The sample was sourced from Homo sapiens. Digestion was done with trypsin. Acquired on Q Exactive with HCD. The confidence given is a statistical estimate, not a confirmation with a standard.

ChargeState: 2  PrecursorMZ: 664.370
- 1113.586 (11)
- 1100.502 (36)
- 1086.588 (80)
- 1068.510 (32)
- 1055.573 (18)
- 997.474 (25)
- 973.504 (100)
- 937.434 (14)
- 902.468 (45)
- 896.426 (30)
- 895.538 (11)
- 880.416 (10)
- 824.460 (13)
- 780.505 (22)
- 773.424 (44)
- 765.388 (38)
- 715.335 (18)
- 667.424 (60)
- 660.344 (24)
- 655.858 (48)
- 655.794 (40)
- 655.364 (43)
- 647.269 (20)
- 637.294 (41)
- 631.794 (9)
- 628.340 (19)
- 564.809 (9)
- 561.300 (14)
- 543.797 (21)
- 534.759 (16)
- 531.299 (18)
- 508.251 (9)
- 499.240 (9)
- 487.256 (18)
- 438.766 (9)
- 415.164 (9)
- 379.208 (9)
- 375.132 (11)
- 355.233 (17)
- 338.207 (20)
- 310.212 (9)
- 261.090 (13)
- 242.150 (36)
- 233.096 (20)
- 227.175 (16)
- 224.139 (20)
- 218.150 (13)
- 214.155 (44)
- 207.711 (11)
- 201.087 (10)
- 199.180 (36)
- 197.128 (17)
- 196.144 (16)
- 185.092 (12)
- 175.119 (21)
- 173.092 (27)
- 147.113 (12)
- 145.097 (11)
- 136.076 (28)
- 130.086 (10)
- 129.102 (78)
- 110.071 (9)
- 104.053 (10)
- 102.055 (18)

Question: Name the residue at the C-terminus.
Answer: R (arginine).

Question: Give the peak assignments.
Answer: 175.119 = y1 +R; 531.299 = y4 +NKN; 660.344 = y5 +E; 773.424 = y6 +L; 902.468 = y7 +E; 973.504 = y8 +A; 487.256 = y8++; 1086.588 = y9 +I; 543.797 = y9++; 242.150 = b2 +QL; 355.233 = b3 +I; 224.139 = b2-H2O; 338.207 = b3-NH3; 214.155 = a2; 655.364 = p-H2O++; 655.858 = p-NH3++; 102.055 = imm E

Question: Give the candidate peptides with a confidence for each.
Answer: QLIAELENKNR (confidence 99%)
Looks chimeric with: IIYGGSVTGATC[Carbamidomethyl]K (2+, m/z 663.84): 147.113 = y1; 227.175 = b2; 637.294 = y6; 880.416 = y9; 937.434 = y10; 1100.502 = y11